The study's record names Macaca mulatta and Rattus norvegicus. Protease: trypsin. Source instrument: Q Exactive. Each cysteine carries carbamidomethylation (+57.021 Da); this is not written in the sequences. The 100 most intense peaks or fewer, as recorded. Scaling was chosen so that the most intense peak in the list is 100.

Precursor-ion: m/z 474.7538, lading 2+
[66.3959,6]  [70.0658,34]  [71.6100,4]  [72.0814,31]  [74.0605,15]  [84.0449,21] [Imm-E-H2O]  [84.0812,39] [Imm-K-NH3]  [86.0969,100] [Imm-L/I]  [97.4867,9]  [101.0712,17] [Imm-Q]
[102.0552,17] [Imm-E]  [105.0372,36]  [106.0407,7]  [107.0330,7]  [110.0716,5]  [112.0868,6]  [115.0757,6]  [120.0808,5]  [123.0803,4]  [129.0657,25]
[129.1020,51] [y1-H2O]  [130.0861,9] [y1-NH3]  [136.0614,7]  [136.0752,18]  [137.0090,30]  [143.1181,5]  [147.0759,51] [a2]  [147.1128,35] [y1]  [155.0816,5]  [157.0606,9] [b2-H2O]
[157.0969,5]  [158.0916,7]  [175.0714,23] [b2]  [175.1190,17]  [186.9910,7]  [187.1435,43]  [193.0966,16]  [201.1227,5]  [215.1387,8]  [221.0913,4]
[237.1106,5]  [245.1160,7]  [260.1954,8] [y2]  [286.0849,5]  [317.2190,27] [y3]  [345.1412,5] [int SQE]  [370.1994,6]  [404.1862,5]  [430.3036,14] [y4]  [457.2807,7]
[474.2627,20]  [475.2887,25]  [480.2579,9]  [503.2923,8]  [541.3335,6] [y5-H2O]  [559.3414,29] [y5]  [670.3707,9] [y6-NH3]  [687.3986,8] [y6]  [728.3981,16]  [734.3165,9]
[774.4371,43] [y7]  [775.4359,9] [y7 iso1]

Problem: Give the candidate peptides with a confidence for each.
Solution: SSSQELGLK
Confidence in the match: 99%

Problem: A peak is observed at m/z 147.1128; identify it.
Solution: The ion at m/z 147.1128 is y1, corresponding to the last residue (K), charge 1+.

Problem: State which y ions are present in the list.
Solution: y1, y2, y3, y4, y5, y6 and y7.

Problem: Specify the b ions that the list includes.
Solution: b2.